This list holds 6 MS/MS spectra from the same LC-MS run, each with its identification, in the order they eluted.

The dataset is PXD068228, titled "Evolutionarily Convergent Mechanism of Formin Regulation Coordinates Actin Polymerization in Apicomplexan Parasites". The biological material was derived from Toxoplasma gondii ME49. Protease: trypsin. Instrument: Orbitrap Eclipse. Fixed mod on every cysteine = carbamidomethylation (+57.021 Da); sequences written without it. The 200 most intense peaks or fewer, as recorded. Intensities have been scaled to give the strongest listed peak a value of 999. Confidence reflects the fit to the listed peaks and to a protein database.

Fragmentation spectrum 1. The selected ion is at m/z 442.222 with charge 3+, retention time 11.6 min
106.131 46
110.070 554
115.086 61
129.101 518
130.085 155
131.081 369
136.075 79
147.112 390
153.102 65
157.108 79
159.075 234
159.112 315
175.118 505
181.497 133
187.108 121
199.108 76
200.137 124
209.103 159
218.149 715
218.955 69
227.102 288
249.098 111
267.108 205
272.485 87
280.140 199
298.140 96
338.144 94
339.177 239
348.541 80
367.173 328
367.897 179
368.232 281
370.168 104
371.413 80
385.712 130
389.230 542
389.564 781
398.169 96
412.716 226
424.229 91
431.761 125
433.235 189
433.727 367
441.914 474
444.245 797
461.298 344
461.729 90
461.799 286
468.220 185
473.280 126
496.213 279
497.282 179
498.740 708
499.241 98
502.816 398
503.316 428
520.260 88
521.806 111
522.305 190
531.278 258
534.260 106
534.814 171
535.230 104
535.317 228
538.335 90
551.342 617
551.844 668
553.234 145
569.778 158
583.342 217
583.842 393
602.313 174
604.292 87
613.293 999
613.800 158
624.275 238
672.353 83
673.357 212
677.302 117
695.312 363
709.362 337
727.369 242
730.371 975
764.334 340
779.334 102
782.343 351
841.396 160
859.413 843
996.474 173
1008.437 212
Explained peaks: 147.112: y1 +K | 218.149: y2 +A | 444.245: y4 +PE | 531.278: y5 +S | 602.313: y6 +A | 673.357: y7 +A | 730.371: y8 +G | 859.413: y9 +E | 996.474: y10 +H | 498.740: y10^2 | 534.260: y11^2 +A | 569.778: y12^2 +A | 613.293: y13^2 +S | 187.108: b2 +VS | 129.101: y1-18 | 130.085: y1-17 | 200.137: y2-18 | 841.396: y9-18 | 604.292: y13-18^2 | 159.112: a2 | 280.140: AAH internal | 298.140: PEA internal | 338.144: AHE internal | 367.173: SAAH internal | 110.070: imm. H | 499.241: y10^2 13C | 613.800: y13^2 13C
Possible peptides:
* VSAAHEGAASPEAK | 99%
Molecular formula: C55H89N17O21

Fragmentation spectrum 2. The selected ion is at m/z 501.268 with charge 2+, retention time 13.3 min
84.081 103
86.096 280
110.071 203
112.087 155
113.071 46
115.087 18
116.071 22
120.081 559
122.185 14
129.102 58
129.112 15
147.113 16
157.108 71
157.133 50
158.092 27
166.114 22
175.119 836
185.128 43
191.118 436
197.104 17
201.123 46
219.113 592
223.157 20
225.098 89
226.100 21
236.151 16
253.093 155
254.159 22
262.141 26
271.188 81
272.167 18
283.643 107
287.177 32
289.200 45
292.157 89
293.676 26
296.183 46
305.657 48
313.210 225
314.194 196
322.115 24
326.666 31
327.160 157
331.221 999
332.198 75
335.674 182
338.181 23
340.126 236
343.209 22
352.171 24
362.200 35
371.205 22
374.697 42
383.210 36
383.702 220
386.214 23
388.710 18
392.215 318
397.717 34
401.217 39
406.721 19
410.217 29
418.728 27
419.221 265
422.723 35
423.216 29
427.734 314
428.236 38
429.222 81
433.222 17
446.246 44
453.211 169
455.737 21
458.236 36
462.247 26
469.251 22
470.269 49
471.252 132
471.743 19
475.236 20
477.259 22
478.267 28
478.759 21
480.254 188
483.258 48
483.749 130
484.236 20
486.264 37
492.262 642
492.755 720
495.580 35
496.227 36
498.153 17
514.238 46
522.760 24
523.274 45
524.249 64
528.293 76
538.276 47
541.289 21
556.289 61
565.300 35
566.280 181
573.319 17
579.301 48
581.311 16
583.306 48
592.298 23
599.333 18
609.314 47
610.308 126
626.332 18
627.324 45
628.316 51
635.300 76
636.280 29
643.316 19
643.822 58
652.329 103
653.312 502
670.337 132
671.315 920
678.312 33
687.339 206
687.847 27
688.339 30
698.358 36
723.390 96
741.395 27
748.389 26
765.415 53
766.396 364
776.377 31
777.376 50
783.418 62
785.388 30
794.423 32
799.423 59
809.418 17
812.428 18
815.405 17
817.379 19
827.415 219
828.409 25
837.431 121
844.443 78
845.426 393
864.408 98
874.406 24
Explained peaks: 175.119: y1 +R | 331.221: y2 +R | 446.246: y3 +D | 583.306: y4 +H | 292.157: y4^2 | 670.337: y5 +S | 335.674: y5^2 | 783.418: y6 +L | 392.215: y6^2 | 427.734: y7^2 +A | 219.113: b2 +FA | 332.198: b3 +L | 556.289: b5 +SH | 671.315: b6 +D | 827.415: b7 +R | 157.108: y1-18 | 158.092: y1-17 | 313.210: y2-18 | 314.194: y2-17 | 428.236: y3-18 | 429.222: y3-17 | 565.300: y4-18 | 566.280: y4-17 | 283.643: y4-17^2 | 652.329: y5-18 | 326.666: y5-18^2 | 765.415: y6-18 | 766.396: y6-17 | 383.210: y6-18^2 | 383.702: y6-17^2 | 837.431: y7-17 | 418.728: y7-18^2 | 401.217: b4-18 | 538.276: b5-18 | 327.160: b6-18^2 | 191.118: a2 | 528.293: a5 | 643.316: a6 | 799.423: a7 | 492.262: parent-18^2 | 492.755: parent-17^2 | 157.133: AL-28 internal | 185.128: AL internal | 197.104: SH-28 internal | 201.123: LS internal | 225.098: SH internal | 253.093: HD internal | 322.115: SHD-18 internal | 338.181: LSH internal | 340.126: SHD internal | 453.211: LSHD internal | 496.227: SHDR internal | 86.096: imm. L/I | 110.071: imm. H | 112.087: imm. R-17 | 120.081: imm. F | 129.112: imm. R | 226.100: SH internal 13C
Possible peptides:
* FALSHDRR | 99%
Molecular formula: C43H68N16O12

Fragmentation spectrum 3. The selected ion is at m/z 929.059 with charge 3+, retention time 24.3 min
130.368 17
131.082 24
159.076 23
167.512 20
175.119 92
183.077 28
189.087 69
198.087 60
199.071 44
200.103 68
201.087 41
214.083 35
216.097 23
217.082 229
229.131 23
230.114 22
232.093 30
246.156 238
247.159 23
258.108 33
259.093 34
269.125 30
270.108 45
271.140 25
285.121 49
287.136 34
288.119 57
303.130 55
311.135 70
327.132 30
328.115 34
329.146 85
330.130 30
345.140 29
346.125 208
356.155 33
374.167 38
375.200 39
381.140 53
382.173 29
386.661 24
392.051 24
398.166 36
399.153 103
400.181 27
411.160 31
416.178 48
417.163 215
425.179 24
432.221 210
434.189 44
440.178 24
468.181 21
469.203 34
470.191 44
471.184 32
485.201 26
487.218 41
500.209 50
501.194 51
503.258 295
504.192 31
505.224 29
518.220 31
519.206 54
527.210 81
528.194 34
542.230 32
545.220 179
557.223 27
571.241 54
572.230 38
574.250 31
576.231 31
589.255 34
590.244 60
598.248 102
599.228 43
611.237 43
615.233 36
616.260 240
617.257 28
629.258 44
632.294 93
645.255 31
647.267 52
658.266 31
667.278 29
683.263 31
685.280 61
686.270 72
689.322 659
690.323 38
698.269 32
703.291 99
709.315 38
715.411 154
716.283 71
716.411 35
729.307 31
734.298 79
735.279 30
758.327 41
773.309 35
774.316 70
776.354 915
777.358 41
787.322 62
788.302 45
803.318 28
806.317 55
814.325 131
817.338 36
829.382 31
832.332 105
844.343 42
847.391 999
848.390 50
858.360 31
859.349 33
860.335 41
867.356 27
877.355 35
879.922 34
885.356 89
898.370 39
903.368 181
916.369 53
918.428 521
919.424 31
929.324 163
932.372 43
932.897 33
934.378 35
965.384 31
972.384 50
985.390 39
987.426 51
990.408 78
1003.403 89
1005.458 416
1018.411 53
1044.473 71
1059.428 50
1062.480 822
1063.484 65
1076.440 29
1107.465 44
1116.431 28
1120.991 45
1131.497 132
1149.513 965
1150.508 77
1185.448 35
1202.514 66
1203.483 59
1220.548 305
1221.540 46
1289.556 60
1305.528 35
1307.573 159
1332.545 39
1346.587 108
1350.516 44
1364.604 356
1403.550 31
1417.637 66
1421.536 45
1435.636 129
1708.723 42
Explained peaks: 175.119: y1 +R | 246.156: y2 +A | 375.200: y3 +E | 432.221: y4 +G | 503.258: y5 +A | 632.294: y6 +E | 689.322: y7 +G | 776.354: y8 +S | 847.391: y9 +A | 918.428: y10 +A | 1005.458: y11 +S | 1062.480: y12 +G | 1149.513: y13 +S | 1220.548: y14 +A | 1307.573: y15 +S | 1364.604: y16 +G | 1435.636: y17 +A | 1708.723: y20 +GSE | 1120.991: y26^2 | 217.082: b2 +SE | 346.125: b3 +E | 417.163: b4 +A | 545.220: b5 +Q | 616.260: b6 +A | 703.291: b7 +S | 832.332: b8 +E | 903.368: b9 +A | 990.408: b10 +S | 1350.516: b14 | 229.131: y2-17 | 829.382: y9-18 | 1044.473: y12-18 | 1131.497: y13-18 | 1346.587: y16-18 | 1417.637: y17-18 | 709.315: y17-18^2 | 932.897: y22-18^2 | 199.071: b2-18 | 328.115: b3-18 | 399.153: b4-18 | 527.210: b5-18 | 528.194: b5-17 | 598.248: b6-18 | 599.228: b6-17 | 685.280: b7-18 | 686.270: b7-17 | 814.325: b8-18 | 885.356: b9-18 | 972.384: b10-18 | 1059.428: b11-18 | 1203.483: b13-18 | 1403.550: b15-18 | 189.087: a2 | 131.082: AS-28 internal | 159.076: AS internal | 183.077: EA-18 internal | 198.087: AGS-18 internal | 200.103: AQ internal | 201.087: EA internal | 214.083: SSG-18 internal | 216.097: AGS internal | 230.114: SAA internal | 232.093: SSG internal | 258.108: EAG internal | 259.093: EE internal | 269.125: QAS-18 internal | 270.108: ASE-18 internal | 271.140: AQA internal | 287.136: QAS internal | 288.119: ASE internal | 303.130: ASSG internal | 311.135: EAQ-18 internal | 329.146: EAQ internal | 330.130: EEA internal | 345.140: GSEA internal | 400.181: EAQA internal | 416.178: QASE internal | 247.159: y2 13C | 690.323: y7 13C | 777.358: y8 13C | 848.390: y9 13C | 919.424: y10 13C | 1063.484: y12 13C | 1150.508: y13 13C | 1221.540: y14 13C
Possible peptides:
* SEEAQASEASSGSEAGSASGSAASGEAGEAR | 99%
Molecular formula: C105H169N35O54

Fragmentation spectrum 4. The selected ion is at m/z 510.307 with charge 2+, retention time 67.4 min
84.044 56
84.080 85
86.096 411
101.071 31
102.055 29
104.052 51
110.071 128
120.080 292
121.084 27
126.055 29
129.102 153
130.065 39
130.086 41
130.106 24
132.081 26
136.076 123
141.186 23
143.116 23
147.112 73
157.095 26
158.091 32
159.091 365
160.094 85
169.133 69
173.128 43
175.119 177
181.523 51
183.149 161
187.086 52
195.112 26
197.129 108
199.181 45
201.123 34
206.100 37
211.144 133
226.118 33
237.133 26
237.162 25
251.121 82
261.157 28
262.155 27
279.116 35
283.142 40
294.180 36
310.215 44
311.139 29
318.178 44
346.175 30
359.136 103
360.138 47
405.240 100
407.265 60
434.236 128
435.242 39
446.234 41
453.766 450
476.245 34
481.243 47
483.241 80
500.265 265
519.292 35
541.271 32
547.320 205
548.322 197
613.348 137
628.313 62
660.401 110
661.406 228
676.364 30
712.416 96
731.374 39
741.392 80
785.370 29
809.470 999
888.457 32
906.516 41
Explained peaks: 175.119: y1 +R | 500.265: y4 +PPM | 613.348: y5 +L | 712.416: y6 +V | 809.470: y7 +P | 405.240: y7^2 | 906.516: y8 +P | 453.766: y8^2 | 211.144: b2 +LP | 407.265: b4 +PV | 158.091: y1-17 | 483.241: y4-17 | 183.149: a2 | 169.133: PV-28 internal | 195.112: PP internal | 197.129: PV internal | 294.180: PPV internal | 86.096: imm. L/I | 104.052: imm. M
Possible peptides:
* LPPVLPPMR | 99%
Molecular formula: C48H82N12O10S

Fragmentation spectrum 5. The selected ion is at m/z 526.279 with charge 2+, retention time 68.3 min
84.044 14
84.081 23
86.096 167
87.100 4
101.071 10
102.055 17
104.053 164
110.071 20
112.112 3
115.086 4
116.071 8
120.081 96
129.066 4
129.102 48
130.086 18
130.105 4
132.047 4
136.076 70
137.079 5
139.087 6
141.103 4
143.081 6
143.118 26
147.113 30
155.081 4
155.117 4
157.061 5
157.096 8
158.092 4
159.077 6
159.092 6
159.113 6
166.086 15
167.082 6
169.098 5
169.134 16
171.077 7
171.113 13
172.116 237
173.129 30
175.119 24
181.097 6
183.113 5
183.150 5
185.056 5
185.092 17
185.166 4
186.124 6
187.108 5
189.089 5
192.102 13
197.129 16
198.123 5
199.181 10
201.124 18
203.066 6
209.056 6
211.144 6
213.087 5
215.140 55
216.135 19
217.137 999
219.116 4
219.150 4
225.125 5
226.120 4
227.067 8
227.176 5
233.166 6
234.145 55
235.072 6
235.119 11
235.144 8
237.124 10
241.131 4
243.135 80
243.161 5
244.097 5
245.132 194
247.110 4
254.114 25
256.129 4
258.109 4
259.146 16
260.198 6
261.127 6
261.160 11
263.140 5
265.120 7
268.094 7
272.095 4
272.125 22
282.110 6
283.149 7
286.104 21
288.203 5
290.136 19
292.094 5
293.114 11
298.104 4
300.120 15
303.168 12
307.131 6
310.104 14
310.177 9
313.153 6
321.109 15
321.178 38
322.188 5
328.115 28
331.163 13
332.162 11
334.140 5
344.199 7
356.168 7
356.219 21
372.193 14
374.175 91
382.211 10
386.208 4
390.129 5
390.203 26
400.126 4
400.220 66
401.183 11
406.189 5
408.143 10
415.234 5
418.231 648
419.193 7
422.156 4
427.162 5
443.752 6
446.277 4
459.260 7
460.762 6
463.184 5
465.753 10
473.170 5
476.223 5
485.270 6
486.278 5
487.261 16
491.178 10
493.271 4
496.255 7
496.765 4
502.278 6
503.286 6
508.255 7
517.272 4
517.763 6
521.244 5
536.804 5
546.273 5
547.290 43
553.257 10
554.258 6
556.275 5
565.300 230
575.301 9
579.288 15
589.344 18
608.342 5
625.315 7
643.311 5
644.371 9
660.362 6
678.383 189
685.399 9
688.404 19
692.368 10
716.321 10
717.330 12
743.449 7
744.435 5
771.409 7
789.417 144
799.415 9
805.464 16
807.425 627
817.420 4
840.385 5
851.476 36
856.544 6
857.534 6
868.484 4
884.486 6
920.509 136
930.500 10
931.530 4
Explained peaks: 147.113: y1 +K | 234.145: y2 +S | 321.178: y3 +S | 418.231: y4 +P | 565.300: y5 +F | 678.383: y6 +L | 807.425: y7 +E | 920.509: y8 +I | 460.762: y8^2 | 245.132: b2 +MI | 374.175: b3 +E | 487.261: b4 +L | 129.102: y1-18 | 130.086: y1-17 | 216.135: y2-18 | 303.168: y3-18 | 400.220: y4-18 | 547.290: y5-18 | 789.417: y7-18 | 356.168: b3-18 | 217.137: a2 | 517.272: parent-18^2 | 517.763: parent-17^2 | 157.096: PS-28 internal | 167.082: PS-18 internal | 185.092: PS internal | 215.140: IE-28 internal | 225.125: IE-18 internal | 233.166: LF-28 internal | 243.135: IE internal | 254.114: PSS-18 internal | 261.160: LF internal | 272.125: PSS internal | 332.162: FPS internal | 356.219: IEL internal | 372.193: ELF-18 internal | 390.203: ELF internal | 419.193: FPSS internal | 503.286: IELF internal | 84.044: imm. E-18 | 84.081: imm. K-17 | 86.096: imm. L/I | 102.055: imm. E | 104.053: imm. M | 120.081: imm. F | 87.100: imm. L/I 13C | 130.105: y1-18 13C
Possible peptides:
* MIELFPSSK | 99%
Molecular formula: C48H78N10O14S

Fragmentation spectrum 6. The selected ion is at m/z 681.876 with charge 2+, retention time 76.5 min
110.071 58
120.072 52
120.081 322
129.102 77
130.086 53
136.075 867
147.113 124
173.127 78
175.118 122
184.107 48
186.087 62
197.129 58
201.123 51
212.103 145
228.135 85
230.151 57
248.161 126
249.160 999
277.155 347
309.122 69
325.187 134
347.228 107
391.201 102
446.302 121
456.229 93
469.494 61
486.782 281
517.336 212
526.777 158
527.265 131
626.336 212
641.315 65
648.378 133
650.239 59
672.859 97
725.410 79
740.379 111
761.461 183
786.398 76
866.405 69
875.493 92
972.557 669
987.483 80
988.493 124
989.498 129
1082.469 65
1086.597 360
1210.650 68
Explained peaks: 147.113: y1 +K | 248.161: y2 +T | 347.228: y3 +V | 446.302: y4 +V | 517.336: y5 +A | 648.378: y6 +M | 761.461: y7 +L | 875.493: y8 +N | 972.557: y9 +P | 486.782: y9^2 | 1086.597: y10 +N | 277.155: b2 +YI | 391.201: b3 +N | 129.102: y1-18 | 130.086: y1-17 | 230.151: y2-18 | 249.160: a2 | 173.127: VT-28 internal | 184.107: NP-28 internal | 201.123: VT internal | 212.103: NP internal | 228.135: IN internal | 325.187: INP internal | 456.229: PNLM internal | 527.265: PNLMA internal | 626.336: PNLMAV internal | 136.075: imm. Y
Possible peptides:
* YINPNLMAVVTK | 99%
Molecular formula: C62H103N15O17S